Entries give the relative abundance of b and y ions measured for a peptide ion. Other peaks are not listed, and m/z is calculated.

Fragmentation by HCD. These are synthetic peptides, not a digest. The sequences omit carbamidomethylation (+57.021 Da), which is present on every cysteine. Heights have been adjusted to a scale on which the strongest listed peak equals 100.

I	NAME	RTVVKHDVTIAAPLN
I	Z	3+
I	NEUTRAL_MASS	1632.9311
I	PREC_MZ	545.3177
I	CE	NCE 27
peak_mz;I(rel);annotation
133.0608;17;y1
246.1448;5;y2
343.1976;10;y3
357.2245;1;b3
456.2929;2;b4
468.2747;1;b8++
518.7985;3;b9++
575.3406;3;b10++
589.8300;5;y11++
610.8591;17;b11++
646.3777;100;b12++
694.9041;5;b13++
751.4461;13;b14++

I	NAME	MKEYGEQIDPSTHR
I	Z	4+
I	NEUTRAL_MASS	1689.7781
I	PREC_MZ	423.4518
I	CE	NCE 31
peak_mz;I(rel);annotation
156.5926;1;y2++
175.1190;19;y1
207.1164;1;y3++
250.6324;1;y4++
260.1427;5;b2
299.1588;100;y5++
312.1779;13;y2
356.6723;16;y6++
369.6600;4;b6++
389.1853;6;b3
413.2256;28;y3
433.6893;1;b7++
500.2576;47;y4
506.2294;5;b13+++
552.2487;4;b4
597.3104;78;y5
609.2701;7;b5
690.3110;1;b12++
712.3373;13;y6
738.3127;7;b6
825.4213;2;y7
866.3713;5;b7

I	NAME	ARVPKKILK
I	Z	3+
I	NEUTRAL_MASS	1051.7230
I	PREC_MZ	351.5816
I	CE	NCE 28
peak_mz;I(rel);annotation
147.1128;67;y1
228.1455;42;b2
260.1969;30;y2
327.2139;83;b3
373.2809;31;y3
397.2740;73;b7++
453.8160;29;b8++
501.3759;48;y4
552.3616;100;b5
680.4566;20;b6

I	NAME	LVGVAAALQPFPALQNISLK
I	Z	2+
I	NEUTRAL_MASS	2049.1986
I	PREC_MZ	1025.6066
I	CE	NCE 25
peak_mz;I(rel);annotation
147.1128;3;y1
213.1598;3;b2
260.1969;3;y2
270.1812;4;b3
347.2289;11;y3
369.2496;4;b4
440.2867;6;b5
511.3239;13;b6
574.3559;4;y5
582.3610;25;b7
695.4450;25;b8
702.4145;3;y6
823.5036;35;b9
983.5884;17;y9
1067.6248;3;b11
1130.6569;3;y10
1227.7096;100;y11
1355.7682;18;y12
1468.8522;12;y13
1539.8893;9;y14
1610.9265;5;y15

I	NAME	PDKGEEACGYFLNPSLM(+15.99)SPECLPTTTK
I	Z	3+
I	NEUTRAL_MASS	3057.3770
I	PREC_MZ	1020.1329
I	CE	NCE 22
peak_mz;I(rel);annotation
147.1128;4;y1
248.1605;3;y2
523.7630;8;y9++
547.3086;30;y5
627.7584;3;b11++
640.7967;3;y11++
660.3926;5;y6
684.3005;6;b12++
697.3387;5;y12++
727.3257;9;b7
741.3219;25;b13++
789.3811;100;y14++
820.4233;4;y7
833.3643;13;b15++
846.4026;17;y15++
887.3564;4;b8
889.9064;11;b16++
902.9446;7;y16++
963.4241;23;b17++
976.4788;13;y17++
1006.9401;16;b18++
1046.5187;41;y9
1107.4412;12;b10
1133.5507;28;y10
1166.5365;5;y20++
1254.5095;6;b11
1256.5450;9;b22++
1280.5861;25;y11
1367.5936;14;b12
1393.6702;8;y12
1480.7021;7;y13
1481.6366;29;b13
1577.7550;16;y14
1691.7979;5;y15

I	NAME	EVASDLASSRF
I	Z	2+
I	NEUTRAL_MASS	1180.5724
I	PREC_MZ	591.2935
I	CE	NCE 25
peak_mz;I(rel);annotation
166.0863;10;y1
229.1183;58;b2
300.1554;16;b3
322.1874;6;y2
340.6899;2;y6++
387.1874;14;b4
398.2034;1;y7++
409.2194;19;y3
441.7194;5;y8++
477.2380;8;y9++
496.2514;80;y4
502.2144;6;b5
508.7540;5;b10++
526.7722;2;y10++
567.2885;100;y5
615.2985;6;b6
680.3726;36;y6
686.3356;3;b7
773.3676;1;b8
795.3995;31;y7
882.4316;39;y8
953.4687;71;y9
1016.5007;1;b10
1052.5371;1;y10

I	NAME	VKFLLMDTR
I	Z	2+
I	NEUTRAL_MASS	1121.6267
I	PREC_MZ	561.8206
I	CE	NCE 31
peak_mz;I(rel);annotation
175.1190;2;y1
228.1707;18;b2
276.1666;44;y2
375.2391;11;b3
391.1936;4;y3
488.3231;2;b4
512.2864;15;y8++
522.2341;12;y4
601.4072;2;b5
635.3181;25;y5
748.4022;32;y6
847.4746;5;b7
895.4706;100;y7
1023.5656;1;y8

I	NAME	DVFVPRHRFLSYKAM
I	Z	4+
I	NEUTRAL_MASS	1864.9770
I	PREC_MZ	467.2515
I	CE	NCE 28
peak_mz;I(rel);annotation
150.0583;10;y1
215.1026;8;b2
221.0954;4;y2
362.1711;1;b3
461.2395;1;b4
469.2556;4;y11+++
502.2784;10;y12+++
551.3011;100;y13+++
584.3240;2;y14+++
703.3797;1;y11++
752.9139;2;y12++

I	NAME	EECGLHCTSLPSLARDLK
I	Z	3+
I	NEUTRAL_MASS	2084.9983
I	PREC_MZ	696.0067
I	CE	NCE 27
peak_mz;I(rel);annotation
147.1128;19;y1
259.0925;6;b2
260.1969;55;y2
419.1231;2;b3
450.2691;100;y8++
476.1446;2;b4
494.1866;2;b8++
506.8111;6;y9++
531.3250;3;y4
537.7026;7;b9++
594.2446;4;b10++
600.8510;3;y11++
602.3621;10;y5
680.8663;7;y12++
715.4461;6;y6
726.2875;6;b6
749.3958;30;y13++
802.4781;18;y7
805.9378;5;y14++
834.4485;17;y15++
856.3982;2;b15++
886.3182;3;b7
899.5309;95;y8
913.9116;73;b16++
970.4537;12;b17++
978.9851;3;y17++
1012.6149;4;y9
1074.3979;14;b9
1099.6470;2;y10
1187.4819;20;b10